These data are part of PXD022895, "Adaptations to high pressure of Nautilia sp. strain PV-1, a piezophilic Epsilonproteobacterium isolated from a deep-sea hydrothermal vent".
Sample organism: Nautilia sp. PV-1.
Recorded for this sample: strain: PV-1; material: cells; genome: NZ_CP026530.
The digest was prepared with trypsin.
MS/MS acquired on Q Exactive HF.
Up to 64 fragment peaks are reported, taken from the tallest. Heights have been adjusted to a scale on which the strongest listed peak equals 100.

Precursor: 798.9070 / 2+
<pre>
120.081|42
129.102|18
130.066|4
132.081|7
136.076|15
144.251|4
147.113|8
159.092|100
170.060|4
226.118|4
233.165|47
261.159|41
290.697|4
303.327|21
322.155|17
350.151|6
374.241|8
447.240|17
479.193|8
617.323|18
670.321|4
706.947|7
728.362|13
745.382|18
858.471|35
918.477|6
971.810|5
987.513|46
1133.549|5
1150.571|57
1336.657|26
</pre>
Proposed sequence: FLWYEIQNELNK
Certainty: very high
Modifications: none | Chemical formula: C76H109N17O21 | Calculated monoisotopic mass: 1595.7984 Da | Precursor mass error: +0.7 ppm | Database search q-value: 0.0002 | Neutral mass: 1595.799 Da | Order not shown by the fragments: F1-L2, N8-E9
Peak labels:
<pre>
120.081|42 (immonium F)
129.102|18 (y1-H2O)
130.066|4 (?)
132.081|7 (?)
136.076|15 (immonium Y)
144.251|4 (?)
147.113|8 (y1)
159.092|100 (immonium W)
170.060|4 (?)
226.118|4 (?)
233.165|47 (a2)
261.159|41 (b2)
290.697|4 (?)
303.327|21 (?)
322.155|17 (int(WY-CO))
350.151|6 (int(WY))
374.241|8 (y3)
447.240|17 (b3)
479.193|8 (int(WYE))
617.323|18 (y5)
670.321|4 (?)
706.947|7 (?)
728.362|13 (y6-NH3)
745.382|18 (y6)
858.471|35 (y7)
918.477|6 (?)
971.810|5 (?)
987.513|46 (y8)
1133.549|5 (y9-NH3)
1150.571|57 (y9)
1336.657|26 (b10)
</pre>